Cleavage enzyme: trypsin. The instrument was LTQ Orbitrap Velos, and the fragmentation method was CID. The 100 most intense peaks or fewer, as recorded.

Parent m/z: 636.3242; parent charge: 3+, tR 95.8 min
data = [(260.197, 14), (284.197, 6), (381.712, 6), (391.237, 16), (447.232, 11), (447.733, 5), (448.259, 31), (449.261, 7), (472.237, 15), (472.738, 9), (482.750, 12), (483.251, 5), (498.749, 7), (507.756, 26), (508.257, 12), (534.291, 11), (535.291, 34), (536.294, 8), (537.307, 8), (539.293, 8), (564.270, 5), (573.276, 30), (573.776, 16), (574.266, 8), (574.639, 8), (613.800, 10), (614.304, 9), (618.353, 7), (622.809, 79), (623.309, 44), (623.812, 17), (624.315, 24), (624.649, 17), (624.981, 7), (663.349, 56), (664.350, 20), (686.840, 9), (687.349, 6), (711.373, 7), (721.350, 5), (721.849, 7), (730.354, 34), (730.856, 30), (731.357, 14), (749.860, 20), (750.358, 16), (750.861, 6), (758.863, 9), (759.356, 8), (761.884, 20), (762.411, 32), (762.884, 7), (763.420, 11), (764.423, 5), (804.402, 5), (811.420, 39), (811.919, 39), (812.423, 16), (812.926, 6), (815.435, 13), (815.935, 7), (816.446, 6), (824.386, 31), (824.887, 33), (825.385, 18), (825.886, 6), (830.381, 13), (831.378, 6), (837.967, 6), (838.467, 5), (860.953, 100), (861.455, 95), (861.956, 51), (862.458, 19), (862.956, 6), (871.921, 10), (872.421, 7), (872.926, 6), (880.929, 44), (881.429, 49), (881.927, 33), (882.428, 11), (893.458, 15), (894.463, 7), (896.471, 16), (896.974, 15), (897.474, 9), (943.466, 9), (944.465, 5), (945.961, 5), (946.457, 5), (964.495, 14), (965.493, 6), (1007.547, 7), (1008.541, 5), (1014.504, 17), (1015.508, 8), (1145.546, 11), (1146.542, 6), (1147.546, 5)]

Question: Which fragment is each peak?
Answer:
* 260.20 = y2
* 391.24 = y3
* 448.26 = y4
* 535.29 = y5
* 663.35 = y6
* 762.41 = y7
* 381.71 = y7++
* 893.46 = y8
* 447.23 = y8++
* 964.50 = y9
* 482.75 = y9++
* 539.29 = y10++
* 830.38 = b9
* 943.47 = b10
* 1014.50 = b11
* 1145.55 = b12
* 284.20 = VLA internal
* 447.73 = y8++ isotope
* 449.26 = y4 isotope
* 483.25 = y9++ isotope
* 536.29 = y5 isotope
* 664.35 = y6 isotope
* 763.42 = y7 isotope
* 764.42 = y7 2nd isotope
* 831.38 = b9 isotope
* 894.46 = y8 isotope
* 944.47 = b10 isotope
* 965.49 = y9 isotope
* 1015.51 = b11 isotope
* 1146.54 = b12 isotope
* 1147.55 = b12 2nd isotope

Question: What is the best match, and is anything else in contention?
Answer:
#1 AGTAGMQNVLAMVQSGMIK [almost certain]